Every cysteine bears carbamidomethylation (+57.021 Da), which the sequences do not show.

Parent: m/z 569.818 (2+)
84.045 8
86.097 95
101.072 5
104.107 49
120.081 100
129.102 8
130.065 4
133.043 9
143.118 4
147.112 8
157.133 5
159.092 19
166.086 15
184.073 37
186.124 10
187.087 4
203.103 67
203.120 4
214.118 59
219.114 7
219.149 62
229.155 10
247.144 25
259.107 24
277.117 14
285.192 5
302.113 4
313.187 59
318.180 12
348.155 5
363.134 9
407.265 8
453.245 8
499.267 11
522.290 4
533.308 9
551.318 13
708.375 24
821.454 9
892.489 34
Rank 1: VFAIWDFLK [99%]
Matched intensity: 48%; Backbone bonds with an ion: 6 of 8; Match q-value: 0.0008; Species: Nematostella vectensis; Precursor neutral mass: 1137.621 Da; Peptide ends: one end was not made by the enzyme; Order not shown by the fragments: V1-F2, F7-L8
Fragment assignments: 120.081 -> immonium F, 86.097 -> immonium L/I, 219.149 -> a2, 892.489 -> y7, 247.144 -> b2, 708.375 -> y5, 159.092 -> immonium W, 318.180 -> b3, 821.454 -> y6, 147.112 -> y1, 129.102 -> y1-H2O, 407.265 -> y3, 219.114 -> int FA, 302.113 -> int WD, 522.290 -> y4

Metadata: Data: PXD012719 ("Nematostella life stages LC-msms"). Organism(s): Nematostella vectensis. Digestion enzyme: trypsin. The experiment used Q Exactive as its mass spectrometer. Note that fragments of known charge are reported as if singly charged.